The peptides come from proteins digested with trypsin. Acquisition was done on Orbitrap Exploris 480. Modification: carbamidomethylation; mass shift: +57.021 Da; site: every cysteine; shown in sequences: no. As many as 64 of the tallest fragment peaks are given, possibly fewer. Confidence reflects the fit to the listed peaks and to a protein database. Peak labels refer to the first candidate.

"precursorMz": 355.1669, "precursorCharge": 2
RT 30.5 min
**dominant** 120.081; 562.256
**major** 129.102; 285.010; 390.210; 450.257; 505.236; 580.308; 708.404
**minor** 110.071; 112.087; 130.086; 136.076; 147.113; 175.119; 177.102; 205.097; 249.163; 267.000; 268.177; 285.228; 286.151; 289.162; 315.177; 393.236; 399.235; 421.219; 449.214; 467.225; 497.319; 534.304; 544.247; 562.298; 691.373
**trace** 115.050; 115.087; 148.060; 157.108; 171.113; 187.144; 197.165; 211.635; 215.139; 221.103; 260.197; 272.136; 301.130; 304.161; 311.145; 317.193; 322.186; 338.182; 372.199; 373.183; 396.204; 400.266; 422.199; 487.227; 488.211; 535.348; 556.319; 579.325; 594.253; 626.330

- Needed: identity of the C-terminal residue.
  R, that is, arginine.

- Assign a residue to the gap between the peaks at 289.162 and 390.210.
  Gap 101.048: threonine (T), residue mass 101.048.

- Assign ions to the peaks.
  imm(R-NH3) 112.09 | imm(F) 120.08 | y1-H2O 157.11 | y1 175.12 | a2 177.10 | b2 205.10 | y3-NH3 272.14 | y3 289.16 | y4-H2O 372.20 | y4-NH3 373.18 | y4 390.21 | y5-H2O 487.23 | y5-NH3 488.21 | y5 505.24 | y6-H2O 544.25 | y6 562.26

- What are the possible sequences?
  FGDTGGR
Chance of being right: 95%